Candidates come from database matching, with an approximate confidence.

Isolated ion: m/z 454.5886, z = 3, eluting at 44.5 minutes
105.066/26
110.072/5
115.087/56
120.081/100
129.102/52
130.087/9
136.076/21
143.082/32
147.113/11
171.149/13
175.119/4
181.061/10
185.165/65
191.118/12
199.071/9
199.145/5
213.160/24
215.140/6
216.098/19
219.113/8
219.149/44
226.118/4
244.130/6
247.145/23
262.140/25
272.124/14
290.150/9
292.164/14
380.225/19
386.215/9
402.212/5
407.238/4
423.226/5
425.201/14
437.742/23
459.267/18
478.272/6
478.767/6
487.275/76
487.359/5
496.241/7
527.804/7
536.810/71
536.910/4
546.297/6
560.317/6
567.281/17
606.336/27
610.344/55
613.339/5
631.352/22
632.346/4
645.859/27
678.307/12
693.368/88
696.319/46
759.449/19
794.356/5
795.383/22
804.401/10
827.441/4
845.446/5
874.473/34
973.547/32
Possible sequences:
#1 AAFVVDKARQEK (99%)
Molecular formula: C60H100N18O18 | Monoisotopic mass: 1360.7463 Da | Bond coverage: 9 of 11 | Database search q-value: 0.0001 | Protein: Prohibitin-2 (PHB2, P50085) | Protein positions: 227-238 | Residues the ladder does not order: R9-E11
Ion assignments:
115.087  a2
120.081  immonium F
129.102  y1-H2O
130.087  y1-NH3
143.082  b2
147.113  y1
171.149  internal VV-CO
191.118  internal AF-CO
199.145  internal VV
219.113  internal AF
219.149  internal FV-CO
244.130  internal DK
247.145  internal FV
290.150  b3
380.225  y6++
437.742  y7++
478.272  y8-H2O++
478.767  y8-NH3++
487.275  y8++
527.804  y9-H2O++
536.810  y9++
560.317  y4
610.344  y10++
613.339  y5-H2O
631.352  y5
645.859  y11++
759.449  y6
874.473  y7
973.547  y8

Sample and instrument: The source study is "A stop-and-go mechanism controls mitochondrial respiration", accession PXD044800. The biological source of the sample is Saccharomyces cerevisiae. Recorded for this sample: material: mitochondria. Peptides were generated by digestion with trypsin. Instrument of acquisition: Orbitrap Exploris 480.